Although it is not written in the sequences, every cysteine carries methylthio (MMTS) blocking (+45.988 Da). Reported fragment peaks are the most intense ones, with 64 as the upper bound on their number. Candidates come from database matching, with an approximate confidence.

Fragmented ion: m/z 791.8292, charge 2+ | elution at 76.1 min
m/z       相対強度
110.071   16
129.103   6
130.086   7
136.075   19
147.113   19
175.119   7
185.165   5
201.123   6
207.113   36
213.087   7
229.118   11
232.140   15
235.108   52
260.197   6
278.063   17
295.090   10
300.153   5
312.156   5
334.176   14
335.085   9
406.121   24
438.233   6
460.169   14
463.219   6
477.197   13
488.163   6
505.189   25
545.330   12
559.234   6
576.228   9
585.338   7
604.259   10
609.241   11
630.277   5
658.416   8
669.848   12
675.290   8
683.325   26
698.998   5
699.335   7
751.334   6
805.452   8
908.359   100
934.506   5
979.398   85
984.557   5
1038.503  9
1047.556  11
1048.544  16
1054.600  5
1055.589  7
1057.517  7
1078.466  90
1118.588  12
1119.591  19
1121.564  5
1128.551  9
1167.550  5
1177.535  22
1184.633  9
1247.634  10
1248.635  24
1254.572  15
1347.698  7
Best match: AGCQVVAPSDMMDGR (prob. 0.99)
Mods: only the fixed ones
Calculated monoisotopic mass: 1581.6408 Da
Share of listed intensity explained: 44%
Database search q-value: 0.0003
Neutral mass: 1581.644 Da
Residues whose order the peaks leave open: A1-C3, P8-D13
Fragment assignments: 908.359 -> y8, 1078.466 -> y10, 979.398 -> y9, 505.189 -> b5, 406.121 -> b4, 1177.535 -> y11, 278.063 -> b3, 232.140 -> y2, 477.197 -> a5, 604.259 -> b6, 335.085 -> internal GCQ, 675.290 -> b7, 175.119 -> y1, 488.163 -> b5-NH3
Another precursor seems to contribute: AYVEANQM[Oxidation]LGDLIK/2 at m/z 790.91, with 147.113 -> y1, 235.108 -> b2, 260.197 -> y2, 334.176 -> b3, 463.219 -> b4, 545.330 -> y5, 658.416 -> y6, 805.452 -> y7, 1047.556 -> y9, 1118.588 -> y10, 1247.634 -> y11

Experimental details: Biological source: Rattus norvegicus. The sample: strain: BXH6 recombinant inbred; material: liver; genotype: Tuft1 nonsense mutant. Cleavage enzyme: trypsin. Which instrument and fragmentation? Orbitrap Exploris 480 and HCD.